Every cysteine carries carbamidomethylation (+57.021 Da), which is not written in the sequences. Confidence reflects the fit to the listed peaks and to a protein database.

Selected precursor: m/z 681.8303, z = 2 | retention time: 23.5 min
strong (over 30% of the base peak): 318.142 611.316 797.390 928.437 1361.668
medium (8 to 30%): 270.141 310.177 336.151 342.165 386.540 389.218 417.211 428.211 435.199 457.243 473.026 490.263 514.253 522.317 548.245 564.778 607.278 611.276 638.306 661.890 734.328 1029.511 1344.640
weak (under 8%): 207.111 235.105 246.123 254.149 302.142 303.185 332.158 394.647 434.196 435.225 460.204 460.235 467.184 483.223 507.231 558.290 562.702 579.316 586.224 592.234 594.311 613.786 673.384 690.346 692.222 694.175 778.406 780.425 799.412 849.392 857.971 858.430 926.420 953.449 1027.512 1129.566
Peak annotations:
- y2, 310.177
- y3, 457.243
- y5, 611.316
- y6, 797.390
- y7, 928.437
- y8, 1027.512
- y8^2, 514.253
- y9^2, 564.778
- y10^2, 638.306
- b2, 235.105
- b3, 336.151
- b4, 435.225
- b7, 849.392
- b3-H2O, 318.142
- b4-H2O, 417.211
- b5-H2O, 548.245
- b6-H2O, 734.328
- a2, 207.111
Proposed sequence: SFTVMWPGFYK
ID confidence: 0.99
Modifications: none
Precursor error: -1.3 ppm
Matched intensity: 50%
Bonds covered: 9 of 10
Source protein: Vacuolar fusion protein CCZ1 (CCZ1, P38273)
Location: 162-172
Observed mass: 1361.646 Da

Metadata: Derived from Saccharomyces cerevisiae. Sample conditions: strain: BY4741; material: isolated vacuoles; genotype: vps35 deletion; time: stationary phase. Proteins were digested with trypsin. Instrument = timsTOF Pro.